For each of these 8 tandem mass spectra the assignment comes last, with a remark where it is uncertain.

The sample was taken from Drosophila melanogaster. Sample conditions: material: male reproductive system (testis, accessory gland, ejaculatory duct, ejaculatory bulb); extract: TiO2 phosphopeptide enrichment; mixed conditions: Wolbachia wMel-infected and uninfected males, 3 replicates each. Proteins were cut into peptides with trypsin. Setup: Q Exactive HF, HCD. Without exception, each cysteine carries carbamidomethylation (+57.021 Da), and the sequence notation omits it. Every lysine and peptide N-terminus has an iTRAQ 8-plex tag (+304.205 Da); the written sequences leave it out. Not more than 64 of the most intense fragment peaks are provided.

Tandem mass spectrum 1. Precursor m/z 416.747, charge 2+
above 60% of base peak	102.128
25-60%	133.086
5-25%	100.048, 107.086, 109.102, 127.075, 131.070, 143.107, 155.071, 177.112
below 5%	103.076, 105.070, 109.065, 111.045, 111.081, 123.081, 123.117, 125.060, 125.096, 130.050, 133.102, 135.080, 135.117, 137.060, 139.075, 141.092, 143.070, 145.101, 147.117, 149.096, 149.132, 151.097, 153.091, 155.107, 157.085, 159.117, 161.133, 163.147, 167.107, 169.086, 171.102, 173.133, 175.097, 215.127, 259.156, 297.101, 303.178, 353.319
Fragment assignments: nothing assigned
Match: no peptide assigned

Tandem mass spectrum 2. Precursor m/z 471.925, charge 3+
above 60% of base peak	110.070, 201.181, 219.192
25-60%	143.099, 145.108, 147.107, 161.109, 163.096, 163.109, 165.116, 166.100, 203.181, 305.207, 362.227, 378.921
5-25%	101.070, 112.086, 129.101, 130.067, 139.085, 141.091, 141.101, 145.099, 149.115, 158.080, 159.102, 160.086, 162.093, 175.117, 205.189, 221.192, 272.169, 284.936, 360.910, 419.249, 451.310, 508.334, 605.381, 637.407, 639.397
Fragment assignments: nothing assigned
Match: none found

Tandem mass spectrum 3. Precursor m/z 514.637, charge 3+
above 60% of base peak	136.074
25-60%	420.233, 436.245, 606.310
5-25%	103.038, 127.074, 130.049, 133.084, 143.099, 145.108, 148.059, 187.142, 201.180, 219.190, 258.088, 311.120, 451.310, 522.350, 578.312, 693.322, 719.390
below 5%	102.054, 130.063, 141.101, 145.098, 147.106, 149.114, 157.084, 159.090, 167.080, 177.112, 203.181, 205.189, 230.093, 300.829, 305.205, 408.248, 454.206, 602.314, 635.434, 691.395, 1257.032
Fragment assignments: nothing assigned
Match: no reliable match

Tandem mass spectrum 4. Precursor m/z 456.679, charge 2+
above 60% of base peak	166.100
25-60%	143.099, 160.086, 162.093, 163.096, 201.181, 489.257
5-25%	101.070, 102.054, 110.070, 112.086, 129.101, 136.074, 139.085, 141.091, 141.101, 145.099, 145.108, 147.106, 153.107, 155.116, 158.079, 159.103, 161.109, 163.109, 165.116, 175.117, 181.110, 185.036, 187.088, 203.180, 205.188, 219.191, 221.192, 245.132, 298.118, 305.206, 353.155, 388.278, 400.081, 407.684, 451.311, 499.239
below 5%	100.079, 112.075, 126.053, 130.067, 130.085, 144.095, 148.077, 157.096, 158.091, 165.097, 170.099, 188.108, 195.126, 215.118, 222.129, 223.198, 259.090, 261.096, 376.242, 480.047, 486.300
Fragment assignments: nothing assigned
Match: unassigned

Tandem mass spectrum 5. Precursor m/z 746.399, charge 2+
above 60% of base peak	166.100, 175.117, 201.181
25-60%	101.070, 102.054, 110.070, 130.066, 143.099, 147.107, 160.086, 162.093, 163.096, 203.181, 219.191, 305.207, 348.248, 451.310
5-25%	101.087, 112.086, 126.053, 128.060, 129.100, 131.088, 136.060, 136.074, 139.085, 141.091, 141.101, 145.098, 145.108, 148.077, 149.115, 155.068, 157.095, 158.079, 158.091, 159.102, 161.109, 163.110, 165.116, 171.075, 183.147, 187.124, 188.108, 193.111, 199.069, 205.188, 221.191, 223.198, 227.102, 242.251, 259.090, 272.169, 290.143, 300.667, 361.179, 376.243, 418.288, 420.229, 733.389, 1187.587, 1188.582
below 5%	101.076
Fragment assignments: 175.117 = y1; 290.143 = y2; 361.179 = y3; 376.243 = b1; 733.389 = b4; 158.091 = y1-NH3; 348.248 = a1; 102.054 = immonium E; 112.086 = immonium R-NH3; 305.207 = cleaved tag
Match: ADLELVADADR
Certainty: about even, 60%
Lower-ranked matches: something else (about even, 40%)

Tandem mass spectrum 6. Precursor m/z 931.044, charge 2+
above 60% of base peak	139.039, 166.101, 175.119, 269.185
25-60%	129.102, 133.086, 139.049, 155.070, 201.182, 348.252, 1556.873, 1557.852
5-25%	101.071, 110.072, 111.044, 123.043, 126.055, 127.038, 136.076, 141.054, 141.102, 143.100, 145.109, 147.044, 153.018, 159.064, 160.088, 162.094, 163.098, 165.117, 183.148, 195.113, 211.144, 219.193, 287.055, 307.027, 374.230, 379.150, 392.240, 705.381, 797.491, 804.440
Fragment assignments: 175.119 = y1; 797.491 = y7; 392.240 = b1; 705.381 = b4; 804.440 = b5; 101.071 = immonium Q
Match: SAQNVIFPILVAER
Certainty: more likely than not, 70%
Lower-ranked matches: something else (less likely, 30%)

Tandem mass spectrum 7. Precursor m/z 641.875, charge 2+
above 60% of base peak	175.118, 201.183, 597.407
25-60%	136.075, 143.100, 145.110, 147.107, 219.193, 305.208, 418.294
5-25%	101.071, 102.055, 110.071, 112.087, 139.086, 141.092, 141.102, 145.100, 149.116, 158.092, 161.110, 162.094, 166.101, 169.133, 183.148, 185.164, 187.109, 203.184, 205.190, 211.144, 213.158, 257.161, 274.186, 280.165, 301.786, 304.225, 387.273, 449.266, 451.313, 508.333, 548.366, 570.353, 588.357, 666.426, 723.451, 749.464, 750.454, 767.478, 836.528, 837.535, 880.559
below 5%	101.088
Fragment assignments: 175.118 = y1; 274.186 = y2; 387.273 = y3; 597.407 = y5; 418.294 = b1; 158.092 = y1-NH3; 257.161 = y2-NH3; 666.426 = y6-H3PO4; 767.478 = y7-H3PO4; 588.357 = b3-H3PO4; 112.087 = immonium R-NH3
Match: LTS(ph)PLLVR
Certainty: more likely than not, 80%
Lower-ranked matches: something else (less likely, 20%)

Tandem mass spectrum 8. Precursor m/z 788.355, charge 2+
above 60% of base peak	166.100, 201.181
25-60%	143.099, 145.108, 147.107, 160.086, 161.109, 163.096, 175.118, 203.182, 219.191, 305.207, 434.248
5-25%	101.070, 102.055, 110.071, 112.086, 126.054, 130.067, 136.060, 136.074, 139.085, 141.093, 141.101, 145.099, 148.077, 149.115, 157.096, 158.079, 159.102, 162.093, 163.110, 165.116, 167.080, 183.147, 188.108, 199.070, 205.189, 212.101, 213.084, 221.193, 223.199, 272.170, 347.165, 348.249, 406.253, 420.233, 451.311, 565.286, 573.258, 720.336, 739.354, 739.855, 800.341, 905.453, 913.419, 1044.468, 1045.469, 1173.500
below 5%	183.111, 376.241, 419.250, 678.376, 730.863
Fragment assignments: 175.118 = y1; 347.165 = y3; 573.258 = y5; 434.248 = b1; 565.286 = b2; 678.376 = b3; 800.341 = y8-H3PO4; 1044.468 = y10-H3PO4; 406.253 = a1; 739.354 = precursor-H3PO4²⁺; 102.055 = immonium E; 112.086 = immonium R-NH3; 739.855 = precursor-H3PO4²⁺ M+1; 1045.469 = y10-H3PO4 M+1
Match: EMLSAS(ph)PEGDR
Certainty: about even, 60%
Lower-ranked matches: EMLS(ph)ASPEGDR (less likely, 20%); something else (less likely, 20%)